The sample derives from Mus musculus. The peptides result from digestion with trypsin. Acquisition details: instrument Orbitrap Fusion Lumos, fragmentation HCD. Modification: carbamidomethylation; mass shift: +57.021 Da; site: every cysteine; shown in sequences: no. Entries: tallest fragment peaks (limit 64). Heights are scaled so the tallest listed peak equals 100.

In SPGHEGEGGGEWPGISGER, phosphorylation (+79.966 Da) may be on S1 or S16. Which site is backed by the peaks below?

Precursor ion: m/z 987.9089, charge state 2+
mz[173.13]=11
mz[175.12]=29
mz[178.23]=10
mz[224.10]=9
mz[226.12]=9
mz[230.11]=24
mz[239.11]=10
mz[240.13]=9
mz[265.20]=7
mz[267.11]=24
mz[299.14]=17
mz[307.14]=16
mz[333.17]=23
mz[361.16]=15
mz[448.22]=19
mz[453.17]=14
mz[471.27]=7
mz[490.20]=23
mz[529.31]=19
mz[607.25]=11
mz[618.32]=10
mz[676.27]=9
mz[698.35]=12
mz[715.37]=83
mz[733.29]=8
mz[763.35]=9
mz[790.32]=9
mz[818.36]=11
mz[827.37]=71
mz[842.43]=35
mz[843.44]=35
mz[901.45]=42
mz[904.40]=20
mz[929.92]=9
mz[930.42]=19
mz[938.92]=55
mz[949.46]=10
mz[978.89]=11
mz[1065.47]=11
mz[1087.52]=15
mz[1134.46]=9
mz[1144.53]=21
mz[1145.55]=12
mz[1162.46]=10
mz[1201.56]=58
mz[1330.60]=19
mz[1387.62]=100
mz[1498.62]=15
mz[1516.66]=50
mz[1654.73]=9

Answer: S1 (S[Phospho]PGHEGEGGGEWPGISGER). On the basis of y7+ at 715.37, y16++ at 827.37 and y14+ at 1387.62, the site that fits is S1, not S16.

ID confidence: confident, 99%
Annotated peaks: {"y1+": 175.12, "b3-H3PO4+": 224.10, "internal HE-CO": 239.11, "internal HE": 267.11, "b4-H3PO4+": 361.16, "y4+": 448.22, "internal HEGE": 453.17, "b5-H3PO4+": 490.20, "internal PGHEGE": 607.25, "y6+": 618.32, "b7-H3PO4+": 676.27, "y7-NH3+": 698.35, "y7+": 715.37, "b8-H3PO4+": 733.29, "b9-H3PO4+": 790.32, "y16-H2O++": 818.36, "y16++": 827.37, "y8+": 901.45, "y18++": 904.40, "p-H3PO4++": 938.92, "p-H2O++": 978.89, "y10+": 1087.52, "y11+": 1144.53, "b12-H3PO4+": 1162.46, "y12+": 1201.56, "y13+": 1330.60, "y14+": 1387.62, "y15+": 1516.66}